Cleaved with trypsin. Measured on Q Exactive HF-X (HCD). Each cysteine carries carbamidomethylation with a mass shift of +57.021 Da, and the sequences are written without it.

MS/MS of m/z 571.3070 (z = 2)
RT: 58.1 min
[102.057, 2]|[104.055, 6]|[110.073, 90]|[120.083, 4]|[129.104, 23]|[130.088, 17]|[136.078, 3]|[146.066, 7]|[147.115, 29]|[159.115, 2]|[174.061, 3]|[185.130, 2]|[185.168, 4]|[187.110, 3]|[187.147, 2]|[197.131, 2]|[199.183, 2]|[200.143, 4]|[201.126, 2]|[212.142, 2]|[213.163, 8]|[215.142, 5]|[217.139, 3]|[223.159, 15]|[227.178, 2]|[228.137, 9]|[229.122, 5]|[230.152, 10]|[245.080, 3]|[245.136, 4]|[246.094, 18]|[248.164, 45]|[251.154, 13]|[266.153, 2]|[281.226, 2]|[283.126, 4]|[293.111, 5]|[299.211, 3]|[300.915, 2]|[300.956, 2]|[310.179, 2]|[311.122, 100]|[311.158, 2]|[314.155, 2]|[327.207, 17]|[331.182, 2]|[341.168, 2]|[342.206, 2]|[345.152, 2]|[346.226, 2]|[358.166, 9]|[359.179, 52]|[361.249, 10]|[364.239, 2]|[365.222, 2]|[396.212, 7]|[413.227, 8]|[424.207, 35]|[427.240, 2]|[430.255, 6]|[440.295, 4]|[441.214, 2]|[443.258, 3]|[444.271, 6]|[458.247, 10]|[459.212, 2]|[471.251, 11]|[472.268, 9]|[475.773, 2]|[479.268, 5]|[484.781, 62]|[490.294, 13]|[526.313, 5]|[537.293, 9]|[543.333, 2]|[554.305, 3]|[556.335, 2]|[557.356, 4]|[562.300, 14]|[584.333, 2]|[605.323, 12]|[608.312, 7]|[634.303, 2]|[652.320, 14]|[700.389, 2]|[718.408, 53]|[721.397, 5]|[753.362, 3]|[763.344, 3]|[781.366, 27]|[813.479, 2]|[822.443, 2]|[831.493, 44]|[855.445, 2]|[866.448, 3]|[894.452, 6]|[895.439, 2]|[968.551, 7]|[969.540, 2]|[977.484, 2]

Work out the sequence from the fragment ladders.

Taking the precursor at m/z 571.3070 with its charge of 2+, we get a neutral mass of 1140.599 Da.

The y-ion series, read from the C-terminus, with a start of 19.018 (water plus a proton):
y1 147.115: +128.097 = K
y2 248.164: +101.049 = T
y3 361.249: +113.085 = L/I
y4 490.294: +129.045 = E
y5 605.323: +115.029 = D
y6 718.408: +113.085 = L/I
y7 831.493: +113.085 = L/I
y8 968.551: +137.058 = H
Delta mass, final y ion to intact peptide (MH+): 173.06 = M with the terminal +42.01

The b ions, taken from the N-terminus, build up from a proton (1.007):
b1 174.061: +173.054 = M with the terminal +42.01
b2 311.122: +137.061 = H
b3 424.207: +113.085 = L/I
b4 537.293: +113.086 = L/I
b5 652.320: +115.027 = D
b6 781.366: +129.046 = E
b7 894.452: +113.086 = L/I
Difference between MH+ less water and the last b ion: 229.14 = a gap, perhaps K + T

The peptide comes out as [+42.0106]-MHILDEITK, calculated mass 1140.585 Da. Note that the steps do not separate L from I.

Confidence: almost certain
Annotated peaks: y1 = 147.115; y2 = 248.164; y3 = 361.249; y4 = 490.294; y5 = 605.323; y6 = 718.408; y7 = 831.493; y8 = 968.551; y8^2 = 484.781; b1 = 174.061; b2 = 311.122; b3 = 424.207; b4 = 537.293; b5 = 652.320; b6 = 781.366; b7 = 894.452; y1-H2O = 129.104; y1-NH3 = 130.088; y2-H2O = 230.152; y7-H2O = 813.479; y8-H2O^2 = 475.773; b2-H2O = 293.111; b8-H2O = 977.484; a1 = 146.066; a2 = 283.126; a3 = 396.212; precursor-H2O^2 = 562.300; int(IT-CO) = 187.147; int(IT-H2O) = 197.131; int(IL-CO) = 199.183; int(LD-CO) = 201.126; int(IT) = 215.142; int(HI-CO) = 223.159; int(IL) = 227.178; int(LD) = 229.122; int(DE) = 245.080; int(HI) = 251.154; int(ILD) = 342.206; int(LDE) = 358.166; int(HIL) = 364.239; int(DEIT) = 459.212; int(ILDE) = 471.251; int(HILD) = 479.268; Imm-E = 102.057; Imm-M = 104.055; Imm-H = 110.073